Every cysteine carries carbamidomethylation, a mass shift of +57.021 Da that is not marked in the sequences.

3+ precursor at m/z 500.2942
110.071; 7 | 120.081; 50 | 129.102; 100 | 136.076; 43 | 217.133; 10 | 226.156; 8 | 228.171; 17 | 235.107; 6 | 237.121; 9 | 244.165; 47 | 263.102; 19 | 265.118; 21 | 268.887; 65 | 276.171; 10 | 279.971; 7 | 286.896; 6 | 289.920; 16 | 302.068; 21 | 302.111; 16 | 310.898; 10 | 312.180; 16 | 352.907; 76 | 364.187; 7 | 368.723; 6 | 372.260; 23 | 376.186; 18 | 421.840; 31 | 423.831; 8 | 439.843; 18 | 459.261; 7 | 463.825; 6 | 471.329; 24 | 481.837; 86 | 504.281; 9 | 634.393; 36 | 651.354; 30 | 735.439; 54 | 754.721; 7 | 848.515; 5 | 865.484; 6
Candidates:
* FKDFLLTYVKPK	confident, 99%
Mods: none; Chemical formula: C75H115N15O17; Bonds covered: 7 of 11; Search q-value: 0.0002; Precursor neutral mass: 1497.861 Da; Stretches of unproven order: F1-K2, D3-L5, P11-K12
Assignments: 244.17 (y2+) | 372.26 (y3+) | 471.33 (y4+) | 634.39 (y5+) | 735.44 (y6+) | 276.17 (b2+) | 651.35 (b5+) | 865.48 (b7+) | 129.10 (y1-H2O+) | 226.16 (y2-H2O+) | 364.19 (internal-TYV) | 376.19 (internal-DFL) | 504.28 (internal-KDFL) | 120.08 (imm(F)) | 136.08 (imm(Y))

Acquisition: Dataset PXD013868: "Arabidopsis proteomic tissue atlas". The sample was obtained from Arabidopsis thaliana. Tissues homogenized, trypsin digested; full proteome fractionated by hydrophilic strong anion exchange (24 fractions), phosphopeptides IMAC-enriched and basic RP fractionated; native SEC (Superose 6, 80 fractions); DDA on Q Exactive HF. Sample conditions: strain: Columbia-0; genotype: wild type. The proteins had been digested by trypsin. Spectra were recorded on Q Exactive HF using HCD fragmentation.